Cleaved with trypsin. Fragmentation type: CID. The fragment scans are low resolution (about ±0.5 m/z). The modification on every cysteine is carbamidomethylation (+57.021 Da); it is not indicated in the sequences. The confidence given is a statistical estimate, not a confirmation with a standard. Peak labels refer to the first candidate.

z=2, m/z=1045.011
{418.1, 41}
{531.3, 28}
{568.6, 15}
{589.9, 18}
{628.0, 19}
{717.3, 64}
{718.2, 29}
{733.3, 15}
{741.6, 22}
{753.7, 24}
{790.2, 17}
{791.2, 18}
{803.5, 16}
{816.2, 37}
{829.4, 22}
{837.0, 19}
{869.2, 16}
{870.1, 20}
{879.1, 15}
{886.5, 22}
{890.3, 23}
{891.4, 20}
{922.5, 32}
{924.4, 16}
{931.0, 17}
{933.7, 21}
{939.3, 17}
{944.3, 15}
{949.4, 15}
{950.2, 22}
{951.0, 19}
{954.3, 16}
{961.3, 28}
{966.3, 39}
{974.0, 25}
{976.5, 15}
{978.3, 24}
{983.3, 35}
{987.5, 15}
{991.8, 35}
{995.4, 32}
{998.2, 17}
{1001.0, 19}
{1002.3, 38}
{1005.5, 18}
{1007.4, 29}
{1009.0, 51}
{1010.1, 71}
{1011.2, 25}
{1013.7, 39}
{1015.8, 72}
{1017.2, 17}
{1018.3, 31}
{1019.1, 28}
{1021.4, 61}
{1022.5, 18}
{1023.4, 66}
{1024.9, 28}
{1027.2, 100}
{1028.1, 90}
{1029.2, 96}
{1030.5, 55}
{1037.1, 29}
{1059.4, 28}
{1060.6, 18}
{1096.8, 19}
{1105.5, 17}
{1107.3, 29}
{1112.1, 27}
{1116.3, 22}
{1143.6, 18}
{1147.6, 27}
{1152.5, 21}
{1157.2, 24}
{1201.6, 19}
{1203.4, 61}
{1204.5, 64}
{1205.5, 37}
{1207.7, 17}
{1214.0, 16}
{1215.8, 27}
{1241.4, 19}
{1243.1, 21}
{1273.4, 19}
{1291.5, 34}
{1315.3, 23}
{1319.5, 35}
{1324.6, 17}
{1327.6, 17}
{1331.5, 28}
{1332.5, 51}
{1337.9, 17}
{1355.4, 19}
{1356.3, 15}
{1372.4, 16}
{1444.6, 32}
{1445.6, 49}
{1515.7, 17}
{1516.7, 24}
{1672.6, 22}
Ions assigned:
- y4, 418.1
- y5, 531.3
- y6, 717.3
- y7, 816.2
- y8, 1002.3
- y9, 1059.4
- y11, 1203.4
- y12, 1331.5
- y13, 1444.6
- y14, 1515.7
- y18(2+), 922.5
- b11, 1030.5
- b13, 1273.4
- b14, 1372.4
- b7-NH3, 628.0
- b9-NH3, 869.2
- b14-NH3, 1355.4
- y6 13C, 718.2
- b14-NH3 13C, 1356.3
Suggested sequence: MNAEGAALQGSGWVWLGVDK [99%]
Modifications: none
Formula: C93H141N25O28S
Matched intensity: 20%
Backbone bonds with an ion: 11 of 19
Order not shown by the fragments: M1-N2, A3-A6, G10-S11, G17-K20